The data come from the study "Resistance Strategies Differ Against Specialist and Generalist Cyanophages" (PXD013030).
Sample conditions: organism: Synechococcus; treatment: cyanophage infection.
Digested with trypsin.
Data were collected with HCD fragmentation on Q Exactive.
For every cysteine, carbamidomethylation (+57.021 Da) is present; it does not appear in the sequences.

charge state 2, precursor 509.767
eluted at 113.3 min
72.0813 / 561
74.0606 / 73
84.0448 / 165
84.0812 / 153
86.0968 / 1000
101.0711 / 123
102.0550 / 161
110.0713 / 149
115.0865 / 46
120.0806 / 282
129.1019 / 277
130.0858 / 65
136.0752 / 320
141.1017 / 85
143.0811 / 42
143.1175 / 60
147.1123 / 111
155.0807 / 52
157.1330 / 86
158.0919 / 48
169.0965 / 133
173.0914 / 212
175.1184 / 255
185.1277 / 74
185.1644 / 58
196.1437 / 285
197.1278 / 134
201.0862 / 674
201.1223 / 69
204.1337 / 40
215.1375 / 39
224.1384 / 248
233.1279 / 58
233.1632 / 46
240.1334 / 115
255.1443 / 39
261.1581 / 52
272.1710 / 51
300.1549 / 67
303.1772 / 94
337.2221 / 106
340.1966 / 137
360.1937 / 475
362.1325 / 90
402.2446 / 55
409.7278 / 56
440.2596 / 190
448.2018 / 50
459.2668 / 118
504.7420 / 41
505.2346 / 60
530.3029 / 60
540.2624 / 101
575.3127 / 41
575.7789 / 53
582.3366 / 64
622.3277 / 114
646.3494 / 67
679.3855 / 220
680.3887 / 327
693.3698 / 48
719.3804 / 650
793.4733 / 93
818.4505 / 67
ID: AEVPYGLNR, probability 0.99
Modified residues: none; Chemical formula: C45H71N13O14; Monoisotopic mass: 1017.5243 Da; Cleavages seen: 6 of 8
Marked peaks:
immonium L/I: 86.0968
b2: 201.0862
y6: 719.3804
immonium V: 72.0813
y6^2: 360.1937
immonium Y: 136.0752
y1: 175.1184
a2: 173.0914
immonium E-H2O: 84.0448
immonium E: 102.0550
internal VP: 197.1278
y4: 459.2668
y5: 622.3277
b3: 300.1549
y7: 818.4505
y7^2: 409.7278
y3: 402.2446
y1-NH3: 158.0919